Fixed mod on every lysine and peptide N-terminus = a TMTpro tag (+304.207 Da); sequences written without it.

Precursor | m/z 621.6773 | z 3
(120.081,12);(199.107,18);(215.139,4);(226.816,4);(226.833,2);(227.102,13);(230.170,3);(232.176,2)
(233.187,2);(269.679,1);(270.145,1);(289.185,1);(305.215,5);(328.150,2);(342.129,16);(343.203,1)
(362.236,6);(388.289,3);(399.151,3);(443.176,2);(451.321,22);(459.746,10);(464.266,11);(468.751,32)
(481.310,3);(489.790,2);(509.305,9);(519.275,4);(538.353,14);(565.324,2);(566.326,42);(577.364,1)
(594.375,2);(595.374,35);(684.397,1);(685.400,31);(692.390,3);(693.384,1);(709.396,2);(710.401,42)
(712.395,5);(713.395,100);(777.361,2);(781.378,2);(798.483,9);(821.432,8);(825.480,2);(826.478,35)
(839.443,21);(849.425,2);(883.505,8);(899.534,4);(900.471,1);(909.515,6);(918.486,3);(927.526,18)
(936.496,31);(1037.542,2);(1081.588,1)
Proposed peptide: GFGFITPEDGSK, 0.99
Modifications: only the fixed ones
Chemical formula: C73[13C]14H133N15[15N]4O25
Precursor error: +1.6 ppm
Matched intensity: 90%
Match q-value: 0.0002
Order not shown by the fragments: none
Annotation:
(120.081,12) imm(F);(199.107,18) internal-TP;(215.139,4) internal-IT;(226.816,4) unknown;(226.833,2) unknown;(227.102,13) internal-PE;(230.170,3) unknown;(232.176,2) unknown
(233.187,2) unknown;(269.679,1) y2++;(270.145,1) unknown;(289.185,1) y3-H2O++;(305.215,5) tag ion;(328.150,2) internal-TPE;(342.129,16) internal-PED;(343.203,1) unknown
(362.236,6) b1+;(388.289,3) unknown;(399.151,3) internal-PEDG;(443.176,2) internal-TPED;(451.321,22) y1+;(459.746,10) y6-H2O++;(464.266,11) unknown;(468.751,32) y6++
(481.310,3) a2+;(489.790,2) unknown;(509.305,9) b2+;(519.275,4) y7++;(538.353,14) y2+;(565.324,2) unknown;(566.326,42) b3+;(577.364,1) y3-H2O+
(594.375,2) unknown;(595.374,35) y3+;(684.397,1) unknown;(685.400,31) a4+;(692.390,3) y4-H2O+;(693.384,1) unknown;(709.396,2) unknown;(710.401,42) y4+
(712.395,5) unknown;(713.395,100) b4+;(777.361,2) unknown;(781.378,2) unknown;(798.483,9) a5+;(821.432,8) y5-H2O+;(825.480,2) unknown;(826.478,35) b5+
(839.443,21) y5+;(849.425,2) unknown;(883.505,8) unknown;(899.534,4) a6+;(900.471,1) unknown;(909.515,6) b6-H2O+;(918.486,3) y6-H2O+;(927.526,18) b6+
(936.496,31) y6+;(1037.542,2) y7+;(1081.588,1) unknown

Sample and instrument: Peptides were generated by digestion with trypsin. Which instrument? Orbitrap Fusion Lumos.